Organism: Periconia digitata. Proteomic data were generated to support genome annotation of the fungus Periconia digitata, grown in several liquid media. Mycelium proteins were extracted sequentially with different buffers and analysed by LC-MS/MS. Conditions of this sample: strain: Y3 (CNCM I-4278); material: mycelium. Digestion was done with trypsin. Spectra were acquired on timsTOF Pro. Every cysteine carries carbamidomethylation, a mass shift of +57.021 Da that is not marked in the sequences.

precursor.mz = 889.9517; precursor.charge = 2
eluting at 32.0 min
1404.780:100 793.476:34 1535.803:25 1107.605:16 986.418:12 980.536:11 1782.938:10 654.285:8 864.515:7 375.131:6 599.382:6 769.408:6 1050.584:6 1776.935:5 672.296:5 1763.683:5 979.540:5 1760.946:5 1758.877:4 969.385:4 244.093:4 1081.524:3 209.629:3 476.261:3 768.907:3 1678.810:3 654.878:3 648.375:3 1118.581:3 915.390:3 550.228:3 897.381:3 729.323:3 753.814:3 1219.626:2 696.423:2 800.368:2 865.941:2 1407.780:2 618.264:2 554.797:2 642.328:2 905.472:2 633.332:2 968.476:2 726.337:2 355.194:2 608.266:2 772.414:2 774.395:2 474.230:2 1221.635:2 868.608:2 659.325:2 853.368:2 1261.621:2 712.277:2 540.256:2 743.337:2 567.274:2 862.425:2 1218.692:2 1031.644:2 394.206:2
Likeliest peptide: NEMPSLGADAPPPELIK
Estimated confidence: 99%
Modifications: none
Chemical formula: C78H127N19O26S
Theoretical neutral mass: 1777.8920 Da
Precursor error: -1.8 ppm
Matched intensity: 66%
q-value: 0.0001
Protein match: Succinate dehydrogenase assembly factor 2, mitochondrial (PDIGIT_LOCUS6094, A0A9W4UCX0)
Protein positions: 70-86
Measured neutral mass: 1777.889 Da
Termini: one end was not made by the enzyme
Fragment annotation: y5 (599.382), y6 (696.423), y7 (793.476), y8 (864.515), y9 (979.540), y10 (1050.584), y11 (1107.605), y14 (1404.780), y15 (1535.803), b2 (244.093), b3 (375.131), b6 (672.296), b7 (729.323), b8 (800.368), b9 (915.390), b10 (986.418), b6-H2O (654.285), b9-H2O (897.381), b10-NH3 (969.385), internal-PSLG (355.194)